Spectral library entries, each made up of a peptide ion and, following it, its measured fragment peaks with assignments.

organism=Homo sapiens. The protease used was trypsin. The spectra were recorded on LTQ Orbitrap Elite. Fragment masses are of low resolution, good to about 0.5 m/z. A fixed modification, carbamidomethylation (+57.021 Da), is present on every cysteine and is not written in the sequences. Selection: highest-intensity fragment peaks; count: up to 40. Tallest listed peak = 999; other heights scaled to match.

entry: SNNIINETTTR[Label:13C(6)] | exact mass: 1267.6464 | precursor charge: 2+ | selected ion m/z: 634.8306
#	mass/charge	rel. int.	annotation
1	202.0	90	b2
2	282.1	37	y2
3	316.0	88	b3
4	367.1	44
5	383.2	94	y3
6	384.1	67
7	401.2	154	a4
8	412.1	56	b4-NH3
9	429.2	279	b4
10	484.2	189	y4
11	514.1	45
12	520.6	51
13	525.3	93	b5-NH3 or y9-H2O(2+)
14	534.3	112	y9(2+)
15	542.3	228	b5
16	560.2	60
17	561.0	70
18	599.7	89
19	603.1	96
20	608.3	86
21	613.2	171	y5
22	617.2	544
23	618.6	80
24	622.5	78
25	625.8	475	precursor-H2O(2+)
26	726.2	38
27	727.4	512	y6
28	728.3	61	y6+i
29	768.3	55	b7-NH3
30	785.4	44	b7
31	822.5	46	y7-H2O
32	829.1	86
33	830.3	83
34	839.6	56
35	840.4	999	y7
36	841.4	130	y7+i
37	886.5	43	b8
38	887.7	137
39	953.5	107	y8
40	1067.5	84	y9
END
P(correct): 99%

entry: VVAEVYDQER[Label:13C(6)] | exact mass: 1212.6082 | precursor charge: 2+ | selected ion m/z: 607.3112
#	mass/charge	rel. int.	annotation
1	199.0	145	b2
2	270.1	69	b3
3	300.1	80
4	310.1	67	y2
5	371.2	61	a4
6	399.2	315	b4
7	438.2	80	y3
8	470.3	104	a5
9	490.7	83
10	491.6	199
11	492.8	84
12	498.2	390	b5
13	499.5	153
14	508.2	261	y8(2+)
15	526.8	105
16	553.3	302	y4
17	584.9	162
18	588.3	148
19	589.2	302
20	590.2	113
21	597.4	308
22	598.2	451	precursor-H2O(2+)
23	661.4	123	b6
24	698.4	60	y5-H2O
25	715.4	83
26	716.3	999	y5
27	717.2	130	y5+i
28	733.0	56
29	776.4	73	b7
30	777.8	56
31	787.1	111
32	815.4	454	y6
33	816.6	79	y6+i
34	914.4	100
35	944.4	226	y7
36	982.5	112
37	983.6	68
38	1015.5	920	y8
39	1016.4	172
40	1033.5	52	b9
END
P(correct): 99%

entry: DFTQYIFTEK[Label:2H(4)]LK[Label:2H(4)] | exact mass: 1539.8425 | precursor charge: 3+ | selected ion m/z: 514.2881
#	mass/charge	rel. int.	annotation
1	173.2	21
2	217.1	25
3	235.1	149	a2
4	236.1	22
5	263.1	63	b2
6	313.9	26	y5(2+)
7	315.3	22
8	325.5	20
9	364.1	29	b3
10	367.3	153
11	368.2	21
12	387.3	57
13	401.1	43
14	420.9	83
15	438.3	106
16	443.6	43
17	469.2	87
18	470.2	100
19	496.3	134
20	497.2	220
21	502.6	738
22	505.3	252
23	525.8	105	y8(2+)
24	552.2	140
25	578.6	79
26	587.8	175
27	589.7	142	y9(2+)
28	605.0	51
29	609.7	62
30	613.8	81
31	631.2	124
32	640.1	999	y10(2+)
33	661.5	67
34	664.4	76
35	665.4	152
36	670.7	83
37	709.7	41
38	718.4	27
39	750.4	28	b6-H2O
40	773.7	30	y6
END
P(correct): 99%

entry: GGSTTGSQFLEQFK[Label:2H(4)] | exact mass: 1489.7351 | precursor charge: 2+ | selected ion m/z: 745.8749
#	mass/charge	rel. int.	annotation
1	298.1	75	y2
2	368.1	62
3	425.2	64
4	426.2	124	y3
5	555.4	347	y4
6	556.3	69	y4+i
7	595.1	62	y10(2+)
8	645.7	123	y11(2+)
9	658.3	93	b8-H2O
10	668.5	206	y5
11	670.7	67
12	719.3	222
13	724.2	230
14	727.7	335
15	728.4	999
16	734.0	111
17	737.0	332	precursor-H2O(2+)
18	737.7	128	precursor-NH3(2+)
19	805.5	72	b9-H2O
20	815.6	245	y6
21	816.5	89	y6+i
22	823.4	56	b9
23	900.5	64
24	918.4	130	b10-H2O
25	919.5	64
26	936.5	138	b10
27	937.5	56	b10+i
28	943.6	112	y7
29	1029.6	69
30	1030.6	182	y8
31	1031.6	88	y8+i
32	1047.6	100	b11-H2O
33	1065.6	74	b11
34	1087.7	355	y9
35	1088.6	172	y9+i
36	1188.7	175	y10
37	1189.7	79	y10+i
38	1193.6	93	b12
39	1340.7	108	b13
40	1341.7	61	b13+i
END
P(correct): 99%

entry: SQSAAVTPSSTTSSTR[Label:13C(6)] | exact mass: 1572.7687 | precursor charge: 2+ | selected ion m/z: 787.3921
#	mass/charge	rel. int.	annotation
1	356.0	50	b4-H2O
2	409.0	29
3	410.2	25
4	427.0	81	b5-H2O
5	428.1	27
6	445.0	47	b5
7	516.0	25
8	518.5	29
9	520.4	30
10	526.2	101	b6-H2O
11	527.1	52
12	528.3	44
13	544.2	136	b6
14	609.4	44
15	610.2	54
16	627.2	132	b7-H2O
17	628.3	42
18	645.2	178	b7
19	679.6	34
20	742.6	30
21	743.4	34
22	745.6	27
23	751.8	34
24	768.6	28
25	769.5	243
26	770.3	91
27	778.2	106	precursor-H2O(2+)
28	928.5	64
29	929.4	999	y9
30	930.4	117	y9+i
31	1029.5	75
32	1030.5	976	y10
33	1031.4	164	y10+i
34	1128.9	38
35	1129.6	222	y11
36	1130.6	28	y11+i
37	1200.6	161	y12
38	1201.7	31	y12+i
39	1271.8	37
40	1358.8	83	y14
END
P(correct): 99%